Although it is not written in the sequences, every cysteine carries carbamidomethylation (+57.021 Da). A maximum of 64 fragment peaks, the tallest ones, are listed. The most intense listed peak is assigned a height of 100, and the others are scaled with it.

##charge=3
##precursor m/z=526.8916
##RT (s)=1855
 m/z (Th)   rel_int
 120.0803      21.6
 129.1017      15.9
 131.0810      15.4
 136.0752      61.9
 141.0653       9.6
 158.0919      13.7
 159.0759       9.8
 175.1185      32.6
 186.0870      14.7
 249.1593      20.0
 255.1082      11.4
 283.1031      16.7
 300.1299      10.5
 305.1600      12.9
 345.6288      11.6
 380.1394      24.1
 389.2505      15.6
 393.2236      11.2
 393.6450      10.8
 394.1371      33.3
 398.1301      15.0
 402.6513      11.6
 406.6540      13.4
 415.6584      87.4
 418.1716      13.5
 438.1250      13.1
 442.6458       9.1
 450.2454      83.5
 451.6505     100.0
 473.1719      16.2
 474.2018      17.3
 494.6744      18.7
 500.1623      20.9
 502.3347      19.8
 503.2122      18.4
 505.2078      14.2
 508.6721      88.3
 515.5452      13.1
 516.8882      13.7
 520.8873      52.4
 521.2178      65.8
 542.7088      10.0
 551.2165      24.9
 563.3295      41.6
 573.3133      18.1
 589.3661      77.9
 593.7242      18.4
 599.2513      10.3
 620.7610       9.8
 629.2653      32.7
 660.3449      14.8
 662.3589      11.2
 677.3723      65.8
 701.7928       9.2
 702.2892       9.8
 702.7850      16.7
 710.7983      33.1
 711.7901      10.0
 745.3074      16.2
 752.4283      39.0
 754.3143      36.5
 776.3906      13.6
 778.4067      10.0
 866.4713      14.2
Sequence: ASYGAQGNDNIGAFR and a calcium ion in place of two protons (+37.947 Da), position not fixed by the fragments - probable
Observed mass: 1577.653 Da
Assignments: 175.12 y1+, 393.22 y3+, 450.25 y4+, 563.33 y5+, 677.37 y6+, 629.27 y12++, 710.80 y13++, 474.20 y13+++, 754.31 y14++, 503.21 y14+++, 159.08 b2+, 158.09 y1-NH3+, 305.16 y2-NH3+, 660.34 y6-NH3+, 701.79 y13-H2O++, 702.29 y13-NH3++, 745.31 y14-H2O++, 141.07 b2-H2O+, 131.08 a2+, 520.89 prec-H2O+++, 521.22 prec-NH3+++, 186.09 int QG, 300.13 int QGN, 120.08 imm F, 136.08 imm Y, 702.79 y13-NH3++ isotope

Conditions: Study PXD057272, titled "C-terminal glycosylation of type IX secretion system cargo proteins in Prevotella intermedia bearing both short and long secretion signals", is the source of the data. The sample is from Prevotella intermedia ATCC 25611 = DSM 20706. Conditions of this sample: strain: ATCC 25611; medium: brain-heart infusion and tryptic soy broth with hemin, vitamin K and cysteine; time: 24 h growth. Protease: trypsin. Data acquired on Orbitrap Fusion Lumos.